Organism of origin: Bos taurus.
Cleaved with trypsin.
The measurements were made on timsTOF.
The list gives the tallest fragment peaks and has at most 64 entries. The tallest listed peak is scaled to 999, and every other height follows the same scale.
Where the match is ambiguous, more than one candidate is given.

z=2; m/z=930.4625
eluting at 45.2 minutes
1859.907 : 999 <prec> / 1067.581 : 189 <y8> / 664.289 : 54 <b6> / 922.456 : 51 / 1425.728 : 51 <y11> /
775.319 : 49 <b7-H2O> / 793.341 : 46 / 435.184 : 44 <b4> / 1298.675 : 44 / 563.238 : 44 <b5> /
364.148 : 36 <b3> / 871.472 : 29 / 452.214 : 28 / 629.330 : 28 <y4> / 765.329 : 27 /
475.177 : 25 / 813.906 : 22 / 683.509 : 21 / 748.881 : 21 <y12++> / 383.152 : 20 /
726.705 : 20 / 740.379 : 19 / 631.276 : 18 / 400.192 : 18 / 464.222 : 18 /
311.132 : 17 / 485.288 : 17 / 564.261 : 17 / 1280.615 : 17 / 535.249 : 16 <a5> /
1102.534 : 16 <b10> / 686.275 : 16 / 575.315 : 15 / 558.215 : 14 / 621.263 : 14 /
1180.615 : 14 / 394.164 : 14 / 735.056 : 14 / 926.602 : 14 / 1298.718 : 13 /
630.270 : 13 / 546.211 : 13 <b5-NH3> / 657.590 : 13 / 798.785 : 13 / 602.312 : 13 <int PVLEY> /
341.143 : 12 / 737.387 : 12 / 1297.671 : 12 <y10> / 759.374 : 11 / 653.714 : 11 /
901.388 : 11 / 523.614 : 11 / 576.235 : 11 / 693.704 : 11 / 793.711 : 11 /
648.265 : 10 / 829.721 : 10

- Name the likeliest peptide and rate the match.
  AYEAQTEPVLEYYRK (near certain, 99%)

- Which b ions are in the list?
  b3, b4, b5, b6 and b10.